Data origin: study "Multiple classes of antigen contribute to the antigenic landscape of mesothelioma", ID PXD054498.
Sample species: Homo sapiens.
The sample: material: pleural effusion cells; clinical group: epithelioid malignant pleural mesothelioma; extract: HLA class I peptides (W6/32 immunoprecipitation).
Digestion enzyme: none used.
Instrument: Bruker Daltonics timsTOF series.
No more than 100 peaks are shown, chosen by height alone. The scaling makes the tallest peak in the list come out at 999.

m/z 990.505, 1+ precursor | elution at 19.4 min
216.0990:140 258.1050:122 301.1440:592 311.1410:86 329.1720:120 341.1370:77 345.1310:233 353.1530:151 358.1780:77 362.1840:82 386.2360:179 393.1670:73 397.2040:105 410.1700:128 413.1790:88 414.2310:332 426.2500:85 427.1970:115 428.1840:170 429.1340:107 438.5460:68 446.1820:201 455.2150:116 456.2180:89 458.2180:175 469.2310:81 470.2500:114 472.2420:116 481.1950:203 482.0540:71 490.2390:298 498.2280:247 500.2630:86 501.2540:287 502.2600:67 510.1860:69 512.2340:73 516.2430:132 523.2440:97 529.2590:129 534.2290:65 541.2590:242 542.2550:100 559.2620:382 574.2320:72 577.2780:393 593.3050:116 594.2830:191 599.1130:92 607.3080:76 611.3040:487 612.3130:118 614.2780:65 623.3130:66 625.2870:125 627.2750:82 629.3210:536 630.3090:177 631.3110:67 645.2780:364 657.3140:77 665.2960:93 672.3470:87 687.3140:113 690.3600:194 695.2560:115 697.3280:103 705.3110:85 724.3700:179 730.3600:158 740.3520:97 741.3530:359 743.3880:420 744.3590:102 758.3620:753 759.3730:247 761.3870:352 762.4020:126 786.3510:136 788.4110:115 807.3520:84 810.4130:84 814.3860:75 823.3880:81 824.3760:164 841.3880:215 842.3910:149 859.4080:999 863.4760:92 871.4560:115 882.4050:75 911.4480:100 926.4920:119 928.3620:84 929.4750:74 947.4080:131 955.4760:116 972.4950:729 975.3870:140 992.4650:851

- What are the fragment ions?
  362.1840 y3+, 490.2390 y4+, 577.2780 y5+, 690.3600 y6+, 761.3870 y7+, 301.1440 b3+, 414.2310 b4+, 501.2540 b5+, 629.3210 b6+, 758.3620 b7+, 859.4080 b8+, 472.2420 y4-H2O+, 559.2620 y5-H2O+, 672.3470 y6-H2O+, 743.3880 y7-H2O+, 744.3590 y7-NH3+, 871.4560 y8-H2O+, 397.2040 b4-NH3+, 611.3040 b6-H2O+, 740.3520 b7-H2O+, 841.3880 b8-H2O+, 386.2360 a4+, 730.3600 a7+, 972.4950 precursor-H2O+, 216.0990 int. SQ, 258.1050 int. QE, 345.1310 int. SQE, 446.1820 int. SQET, 458.2180 int. ISQE, 502.2600 b5+ iso1, 612.3130 b6-H2O+ iso1, 759.3730 b7+ iso1, 762.4020 y7+ iso1, 842.3910 b8-H2O+ iso1

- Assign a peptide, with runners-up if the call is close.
  1. TQAISQETL (confidence 99%)

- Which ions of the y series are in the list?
  y3, y4, y5, y6 and y7.

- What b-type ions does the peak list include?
  b3, b4, b5, b6, b7 and b8.